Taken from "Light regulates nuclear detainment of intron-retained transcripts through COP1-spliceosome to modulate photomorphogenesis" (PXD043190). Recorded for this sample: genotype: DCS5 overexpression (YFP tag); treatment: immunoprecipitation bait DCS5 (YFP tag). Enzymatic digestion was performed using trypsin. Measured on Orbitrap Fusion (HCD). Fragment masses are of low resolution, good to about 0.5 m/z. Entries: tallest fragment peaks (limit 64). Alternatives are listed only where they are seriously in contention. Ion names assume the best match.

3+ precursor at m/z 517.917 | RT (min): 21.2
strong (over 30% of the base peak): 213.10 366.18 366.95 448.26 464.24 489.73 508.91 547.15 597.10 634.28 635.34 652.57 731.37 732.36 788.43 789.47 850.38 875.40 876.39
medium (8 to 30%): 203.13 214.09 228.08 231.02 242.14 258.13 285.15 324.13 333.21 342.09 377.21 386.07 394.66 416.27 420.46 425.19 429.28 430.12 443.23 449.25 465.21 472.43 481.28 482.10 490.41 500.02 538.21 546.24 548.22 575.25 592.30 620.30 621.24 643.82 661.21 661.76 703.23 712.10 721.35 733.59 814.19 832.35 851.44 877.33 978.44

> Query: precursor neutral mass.
It comes to 1550.729 Da, via (m/z − 1.00728) × 3.

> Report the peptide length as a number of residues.
Peptide length = 13 residues.

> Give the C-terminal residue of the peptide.
K (lysine).

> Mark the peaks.
377.21	y(3)
464.24	y(4)
592.30	y(5)
721.35	y(6)
850.38	y(7)
978.44	y(8)
489.73	y(8) 2+
597.10	y(10) 2+
661.76	y(11) 2+
712.10	y(12) 2+
231.02	b(2)
416.27	b(7) 2+
258.13	y(2)-H2O
575.25	y(5)-NH3
213.10	b(2)-H2O
342.09	b(3)-H2O
443.23	b(4)-H2O
203.13	a(2)
546.24	y(9) 2+ or a(5)
465.21	y(4) isotope
851.44	y(7) isotope

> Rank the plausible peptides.
  ETETLKEEQSTEK, probability 0.99

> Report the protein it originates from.
NAD(P)H-quinone oxidoreductase subunit M, chloroplastic (ndhM, Q2V2S7), residues 48 to 60.